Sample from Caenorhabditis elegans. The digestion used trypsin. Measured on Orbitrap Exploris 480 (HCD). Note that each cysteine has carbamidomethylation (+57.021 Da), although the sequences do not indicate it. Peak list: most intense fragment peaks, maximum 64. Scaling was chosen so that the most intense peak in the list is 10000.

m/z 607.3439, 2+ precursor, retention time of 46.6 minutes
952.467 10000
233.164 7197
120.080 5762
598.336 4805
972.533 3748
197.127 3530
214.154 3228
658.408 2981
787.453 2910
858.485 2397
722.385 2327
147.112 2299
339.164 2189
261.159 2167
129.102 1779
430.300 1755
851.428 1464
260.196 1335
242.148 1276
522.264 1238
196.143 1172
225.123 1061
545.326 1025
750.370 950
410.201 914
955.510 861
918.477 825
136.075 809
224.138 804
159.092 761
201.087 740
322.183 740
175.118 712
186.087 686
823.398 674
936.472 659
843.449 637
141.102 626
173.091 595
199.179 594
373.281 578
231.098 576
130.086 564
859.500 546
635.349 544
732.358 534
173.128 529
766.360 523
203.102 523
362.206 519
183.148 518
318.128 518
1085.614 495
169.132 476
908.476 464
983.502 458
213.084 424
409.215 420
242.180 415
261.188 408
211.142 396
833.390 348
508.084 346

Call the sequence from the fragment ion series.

Since the precursor at m/z 607.3439 has charge 2+, its neutral mass is 1212.673 Da.

Beginning at water plus a proton (19.018), read the y ions from the C-terminus:
y1 147.112: +128.094 = K
y2 260.196: +113.084 = L/I
y3 373.281: +113.085 = L/I
y4 430.300: +57.019 = G
y5 545.326: +115.026 = D
y6 658.408: +113.082 = L/I
y7 787.453: +129.045 = E
y8 858.485: +71.032 = A
y9 972.533: +114.048 = N
y10 1085.614: +113.081 = L/I
Remaining mass between the last y ion and MH+: 128.07 = Q

Match: QLNAELDGLLK, calculated mass 1212.671 Da. The steps do not tell L from I, so the letters chosen there are not shown by the ladders.

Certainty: 99%
Marked peaks:
129.102,y1-H2O
130.086,y1-NH3
147.112,y1
173.091,internal AE-CO
186.087,internal NA
201.087,internal AE
214.154,a2
224.138,b2-H2O
225.123,b2-NH3
242.148,b2
260.196,y2
339.164,b3-NH3
373.281,y3
409.215,b4-H2O
410.201,b4-NH3
430.300,y4
545.326,y5
598.336,precursor-H2O++
658.408,y6
787.453,y7
858.485,y8
936.472,b9-H2O
955.510,y9-NH3
972.533,y9
1085.614,y10